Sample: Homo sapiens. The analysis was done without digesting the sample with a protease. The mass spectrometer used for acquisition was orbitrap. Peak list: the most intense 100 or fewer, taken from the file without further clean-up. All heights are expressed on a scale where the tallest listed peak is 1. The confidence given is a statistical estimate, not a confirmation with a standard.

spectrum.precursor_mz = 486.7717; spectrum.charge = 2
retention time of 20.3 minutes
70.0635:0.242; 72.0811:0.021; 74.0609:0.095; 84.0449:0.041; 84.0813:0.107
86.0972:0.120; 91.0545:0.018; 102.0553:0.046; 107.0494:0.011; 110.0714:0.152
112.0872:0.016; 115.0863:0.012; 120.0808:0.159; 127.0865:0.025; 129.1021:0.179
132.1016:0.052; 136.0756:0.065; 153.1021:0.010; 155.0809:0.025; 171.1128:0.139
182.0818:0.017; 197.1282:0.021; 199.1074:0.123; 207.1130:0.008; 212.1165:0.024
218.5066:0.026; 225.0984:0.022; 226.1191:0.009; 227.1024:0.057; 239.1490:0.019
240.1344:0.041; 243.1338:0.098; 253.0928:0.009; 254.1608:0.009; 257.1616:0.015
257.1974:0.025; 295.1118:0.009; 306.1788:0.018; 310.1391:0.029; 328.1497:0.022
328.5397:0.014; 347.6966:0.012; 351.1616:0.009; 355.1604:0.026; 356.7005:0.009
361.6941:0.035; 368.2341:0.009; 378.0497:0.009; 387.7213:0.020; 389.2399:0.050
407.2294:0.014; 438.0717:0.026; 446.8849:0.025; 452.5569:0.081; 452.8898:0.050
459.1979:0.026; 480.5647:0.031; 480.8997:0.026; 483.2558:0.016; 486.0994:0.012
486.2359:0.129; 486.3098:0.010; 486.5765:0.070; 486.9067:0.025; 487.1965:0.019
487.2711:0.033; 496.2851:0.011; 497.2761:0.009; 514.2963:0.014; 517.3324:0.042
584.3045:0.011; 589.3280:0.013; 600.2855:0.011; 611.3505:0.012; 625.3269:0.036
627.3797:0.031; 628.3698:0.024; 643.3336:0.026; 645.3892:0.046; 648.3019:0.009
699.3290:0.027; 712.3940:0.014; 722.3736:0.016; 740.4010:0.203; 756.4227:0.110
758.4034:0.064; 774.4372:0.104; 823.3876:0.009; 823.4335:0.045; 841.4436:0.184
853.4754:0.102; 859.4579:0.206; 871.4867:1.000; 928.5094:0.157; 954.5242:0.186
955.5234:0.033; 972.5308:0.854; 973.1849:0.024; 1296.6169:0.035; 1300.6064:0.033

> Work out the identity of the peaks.
imm P 70.0635
a1 74.0609
imm E-18 84.0449
imm K-17 84.0813
imm L/I 86.0972
imm E 102.0553
y1 132.1016
a2 171.1128
b2 199.1074
int(PE) 227.1024
y2-18 243.1338
int(QK) 257.1616
int(KK) 257.1974
b3-18 310.1391
b3 328.1497
b6-18(2+) 347.6966
int(PEQ) 355.1604
b6(2+) 356.7005
y6(2+) 387.7213
y3 389.2399
int(PEQK) 483.2558
int(EQKK) 514.2963
y4 517.3324
b5 584.3045
int(PEQKK) 611.3505
y5-18 627.3797
y5-17 628.3698
y5 645.3892
b6 712.3940
y6-18 756.4227
y6 774.4372
b7-18 823.4335
b7 841.4436
y7-18 853.4754
y7 871.4867
precursor 972.5308

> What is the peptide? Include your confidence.
TPEQKKEL - 0.99

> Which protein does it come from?
Fructose-bisphosphate aldolase A (ALDOA, P04075), residues 9 to 16.

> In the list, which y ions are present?
y1, y3, y4, y5, y6 and y7.

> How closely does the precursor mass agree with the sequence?
m/z (calc) = 486.7717; error = +0.1 ppm.